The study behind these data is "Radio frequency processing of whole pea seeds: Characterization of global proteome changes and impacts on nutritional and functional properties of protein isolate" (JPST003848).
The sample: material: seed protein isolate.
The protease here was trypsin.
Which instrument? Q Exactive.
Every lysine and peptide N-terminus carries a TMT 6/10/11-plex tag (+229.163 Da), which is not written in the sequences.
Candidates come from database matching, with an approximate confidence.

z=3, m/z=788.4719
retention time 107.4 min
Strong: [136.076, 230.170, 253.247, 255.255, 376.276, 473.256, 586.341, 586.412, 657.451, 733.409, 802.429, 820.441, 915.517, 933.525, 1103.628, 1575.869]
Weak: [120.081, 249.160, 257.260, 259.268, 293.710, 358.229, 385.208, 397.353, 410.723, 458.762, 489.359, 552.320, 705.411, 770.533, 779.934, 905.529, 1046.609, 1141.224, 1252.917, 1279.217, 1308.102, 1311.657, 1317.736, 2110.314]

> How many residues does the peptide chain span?
Its length is 17 residues.

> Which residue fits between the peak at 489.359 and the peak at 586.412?
With a residue mass of 97.053, proline (P) matches the gap of 97.053.

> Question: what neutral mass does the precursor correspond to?
2362.394 Da, from (m/z − 1.00728) × 3.

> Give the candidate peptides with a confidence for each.
QDLFSLLGVDYIIAPLK
Confidence in the match: confident
Other contenders: none

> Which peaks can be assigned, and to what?
120.081 is immonium F; 136.076 is immonium Y; 230.170 is tag ion; 293.710 is y(3)^2; 358.229 is b(1); 376.276 is y(1); 385.208 is internal LGVD; 473.256 is b(2); 489.359 is y(2); 586.341 is b(3); 586.412 is y(3); 657.451 is y(4); 705.411 is a(4); 733.409 is b(4); 770.533 is y(5); 802.429 is b(5)-H2O; 820.441 is b(5); 905.529 is a(6); 915.517 is b(6)-H2O; 933.525 is b(6); 1046.609 is b(7); 1103.628 is b(8); 1317.736 is b(10); 1575.869 is b(12)-H2O

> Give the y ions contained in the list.
y1, y2, y3, y4 and y5.